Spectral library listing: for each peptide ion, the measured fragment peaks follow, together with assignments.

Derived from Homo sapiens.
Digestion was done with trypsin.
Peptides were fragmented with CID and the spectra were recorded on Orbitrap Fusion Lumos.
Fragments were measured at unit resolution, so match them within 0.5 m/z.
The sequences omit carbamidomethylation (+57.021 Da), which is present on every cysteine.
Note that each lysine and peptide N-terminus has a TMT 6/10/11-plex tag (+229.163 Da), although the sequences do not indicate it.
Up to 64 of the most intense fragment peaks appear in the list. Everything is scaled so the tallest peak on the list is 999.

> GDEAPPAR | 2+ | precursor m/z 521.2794
175.11 191 y1
230.14 70
246.16 184 y2
283.14 59
326.21 60 y3-NH3
330.19 67
343.21 36 y3
371.49 159
380.29 173
402.23 941 b2
404.31 38
406.33 53
420.45 53
422.24 37 y4-H2O
423.24 252 y4-NH3
428.23 42
440.29 348 y4
441.35 39 y4 13C
442.35 53
448.53 36
456.40 81
457.32 590
468.02 36
472.34 367
473.27 60
476.98 93
478.31 63
479.14 37
485.37 36
489.28 53
491.03 38
493.40 69
494.61 48
499.58 230
500.28 123
501.25 55
502.33 41
503.31 520 a3
504.32 104
505.21 40
506.20 36
507.08 46
509.60 88
511.33 816 y5
512.33 539
513.23 46
515.27 118
531.27 556 b3
574.28 110 a4
584.40 39 b4-H2O
602.34 999 b4
603.29 51 b4 13C
622.31 62 y6-H2O
640.37 727 y6
641.28 66 y6 13C
699.37 128 b5
755.39 56 y7
812.47 103
839.53 138
867.49 417 b7
883.43 165
884.48 244
885.46 199
887.46 220
Confidence: 0.99